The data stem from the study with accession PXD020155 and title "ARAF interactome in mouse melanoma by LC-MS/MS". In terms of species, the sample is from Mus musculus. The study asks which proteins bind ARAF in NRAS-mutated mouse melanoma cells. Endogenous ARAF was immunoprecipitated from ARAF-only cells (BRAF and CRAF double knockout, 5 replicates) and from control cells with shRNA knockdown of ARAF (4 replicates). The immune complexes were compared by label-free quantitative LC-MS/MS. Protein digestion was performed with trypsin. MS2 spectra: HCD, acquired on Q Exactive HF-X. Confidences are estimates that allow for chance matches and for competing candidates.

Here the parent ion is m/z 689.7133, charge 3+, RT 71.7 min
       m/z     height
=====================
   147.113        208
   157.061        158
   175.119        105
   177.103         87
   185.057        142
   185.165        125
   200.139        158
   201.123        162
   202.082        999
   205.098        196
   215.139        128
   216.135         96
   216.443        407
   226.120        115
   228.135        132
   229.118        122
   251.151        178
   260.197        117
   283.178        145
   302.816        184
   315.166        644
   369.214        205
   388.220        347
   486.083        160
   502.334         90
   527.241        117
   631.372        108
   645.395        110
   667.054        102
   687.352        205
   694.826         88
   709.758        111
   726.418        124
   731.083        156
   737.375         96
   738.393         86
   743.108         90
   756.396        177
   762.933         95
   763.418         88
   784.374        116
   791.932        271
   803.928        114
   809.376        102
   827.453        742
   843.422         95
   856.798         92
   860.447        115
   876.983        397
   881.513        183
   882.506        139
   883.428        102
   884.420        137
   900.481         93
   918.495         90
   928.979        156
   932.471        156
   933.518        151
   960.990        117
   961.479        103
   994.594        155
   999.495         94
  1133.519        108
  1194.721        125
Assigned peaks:
  202.082 b2
  827.453 y14 2+
  315.166 b3
  876.983 y15 2+
  791.932 y13 2+
  147.113 y1
  881.513 y7
  251.151 int LH
  201.123 int SI
  200.139 int NL-CO
  994.594 y8
  933.518 y16 2+
  185.057 b2-NH3
  228.135 int NL
  1194.721 y10
  726.418 y12 2+
  260.197 y2
  631.372 y5
  502.334 y4
Proposed peptide: SNLVAMEQSILHLEKNIK - secure
Modifications: none
Calculated monoisotopic mass: 2066.1194 Da
Precursor error: -0.6 ppm
Share of listed intensity explained: 46%
Cleavages seen: 12 of 17
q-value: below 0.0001
Organism: Mus musculus
Precursor neutral mass: 2066.118 Da